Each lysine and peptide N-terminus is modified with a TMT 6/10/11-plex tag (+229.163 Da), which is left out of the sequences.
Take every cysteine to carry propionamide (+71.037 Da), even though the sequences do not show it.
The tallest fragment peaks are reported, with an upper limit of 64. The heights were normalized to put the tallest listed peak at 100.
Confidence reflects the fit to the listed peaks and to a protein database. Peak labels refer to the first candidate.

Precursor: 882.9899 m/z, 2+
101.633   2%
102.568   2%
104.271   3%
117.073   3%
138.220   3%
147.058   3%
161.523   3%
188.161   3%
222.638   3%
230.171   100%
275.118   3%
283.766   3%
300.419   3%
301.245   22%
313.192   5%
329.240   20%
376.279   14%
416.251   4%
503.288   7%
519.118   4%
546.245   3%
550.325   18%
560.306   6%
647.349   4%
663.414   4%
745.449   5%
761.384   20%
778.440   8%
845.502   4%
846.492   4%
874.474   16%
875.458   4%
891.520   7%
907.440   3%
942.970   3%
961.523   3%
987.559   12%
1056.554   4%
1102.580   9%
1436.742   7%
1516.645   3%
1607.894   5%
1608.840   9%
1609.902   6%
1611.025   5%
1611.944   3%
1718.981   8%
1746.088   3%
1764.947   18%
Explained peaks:
376.279: y1 +K
550.325: y2 +C
663.414: y3 +I
778.440: y4 +S[Formyl]
891.520: y5 +L
1436.742: y10
329.240: b1 +V
503.288: b2 +C
560.306: b3 +G
647.349: b4 +S
761.384: b5 +N
874.474: b6 +L
987.559: b7 +L
1102.580: b8 +S[Formyl]
301.245: a1
230.171: whole tag
Matches:
1. VCGSNLLS[Formyl]ICK, high, 90%
Formula: C70[13C]8H135N17[15N]2O22S2
Mass error: -1.5 ppm
Explained intensity: 66%
Cleavages seen: 10 of 10
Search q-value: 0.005
Neutral mass: 1763.965 Da

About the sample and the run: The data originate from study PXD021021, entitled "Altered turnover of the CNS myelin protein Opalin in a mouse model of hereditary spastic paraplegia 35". Species sampled: Mus musculus. Myelin purified from brain by sucrose gradient; acetone precipitation, DTT reduction, acrylamide alkylation, trypsin digestion, TMTsixplex labelling, OFFGEL fractionation (12 fractions), StageTip desalting; Easy-nLC C18 60 min gradient, Orbitrap Velos HCD top10. Conditions of this sample: material: brain myelin; mixed conditions: wild type and FA2H knockout at 6, 13 and 17 months. Digest: trypsin. What were the spectra measured on? LTQ Orbitrap Velos. Fragment peaks have been charge-reduced to 1+ wherever their charge could be determined.